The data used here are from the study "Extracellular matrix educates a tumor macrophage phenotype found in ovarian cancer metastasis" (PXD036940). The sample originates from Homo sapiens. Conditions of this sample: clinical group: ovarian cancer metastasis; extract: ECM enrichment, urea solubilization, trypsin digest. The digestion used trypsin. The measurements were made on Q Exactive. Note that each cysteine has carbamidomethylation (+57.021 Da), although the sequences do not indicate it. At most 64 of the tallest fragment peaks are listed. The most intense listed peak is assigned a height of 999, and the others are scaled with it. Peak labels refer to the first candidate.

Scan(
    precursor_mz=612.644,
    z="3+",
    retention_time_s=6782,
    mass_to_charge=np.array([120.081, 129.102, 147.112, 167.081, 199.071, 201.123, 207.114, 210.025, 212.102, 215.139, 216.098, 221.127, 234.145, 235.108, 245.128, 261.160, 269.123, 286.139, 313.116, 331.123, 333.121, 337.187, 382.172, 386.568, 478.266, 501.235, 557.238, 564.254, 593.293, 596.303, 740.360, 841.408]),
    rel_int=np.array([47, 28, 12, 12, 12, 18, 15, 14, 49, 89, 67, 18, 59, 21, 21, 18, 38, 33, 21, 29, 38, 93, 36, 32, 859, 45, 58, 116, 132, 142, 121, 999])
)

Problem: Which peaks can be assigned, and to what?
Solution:
- y1, 147.112
- y2, 234.145
- y4, 478.266
- y5, 593.293
- y6, 740.360
- y7, 841.408
- b2, 216.098
- b3, 331.123
- b5, 501.235
- y1-H2O, 129.102
- b2-NH3, 199.071
- b3-H2O, 313.116
- b6-H2O, 596.303
- int FS-CO, 207.114
- int PN, 212.102
- int LT, 215.139
- int FS, 235.108
- int PF, 245.128
- int PNG, 269.123
- int DIG, 286.139
- immonium F, 120.081

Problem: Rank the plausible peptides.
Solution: NTDIGLPNGLTFDPFSK 99%

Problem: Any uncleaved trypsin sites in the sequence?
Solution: The peptide contains none.